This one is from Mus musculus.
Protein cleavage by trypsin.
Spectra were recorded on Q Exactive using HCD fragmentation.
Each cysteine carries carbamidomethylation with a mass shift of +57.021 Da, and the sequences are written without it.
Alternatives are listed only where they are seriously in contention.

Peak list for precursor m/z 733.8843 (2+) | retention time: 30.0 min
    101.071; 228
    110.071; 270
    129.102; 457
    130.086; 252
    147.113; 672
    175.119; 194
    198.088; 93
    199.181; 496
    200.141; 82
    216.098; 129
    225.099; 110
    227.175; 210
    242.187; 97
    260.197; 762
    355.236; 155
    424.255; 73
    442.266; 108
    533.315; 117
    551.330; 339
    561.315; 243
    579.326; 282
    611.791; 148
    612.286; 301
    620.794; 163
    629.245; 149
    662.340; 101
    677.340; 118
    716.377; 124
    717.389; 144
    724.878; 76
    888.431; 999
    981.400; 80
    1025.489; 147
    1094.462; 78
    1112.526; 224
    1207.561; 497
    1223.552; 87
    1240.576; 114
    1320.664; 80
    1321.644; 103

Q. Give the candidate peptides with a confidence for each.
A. LIQSHPESAEDLK
How sure: 0.99
Lower-ranked matches: n/a

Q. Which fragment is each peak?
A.
mz,ion
101.071,imm(Q)
110.071,imm(H)
129.102,y(1)-18
130.086,y(1)-17
147.113,y(1)
198.088,int(QS-18)
199.181,a(2)
216.098,int(QS)
225.099,int(SH)
227.175,b(2)
242.187,y(2)-18
260.197,y(2)
355.236,b(3)
424.255,b(4)-18
442.266,b(4)
551.330,a(5)
561.315,b(5)-18
579.326,b(5)
611.791,y(11)-18^2
612.286,y(11)-17^2
620.794,y(11)^2
629.245,int(PESAED)
662.340,y(6)
677.340,y(12)^2
724.878,parent-18^2
888.431,y(8)
1025.489,y(9)
1112.526,y(10)
1207.561,b(11)
1223.552,y(11)-17
1240.576,y(11)

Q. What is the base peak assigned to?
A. The peak at m/z 888.431 is y(8): the last 8 residues (PESAEDLK), charge 1+.

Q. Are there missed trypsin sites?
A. Missed sites: 0.

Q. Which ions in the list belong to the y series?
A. y1, y2, y6, y8, y9, y10, y11 and y12.

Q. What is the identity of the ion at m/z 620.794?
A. m/z 620.794: y(11)^2, the last 11 residues (QSHPESAEDLK), charge 2+.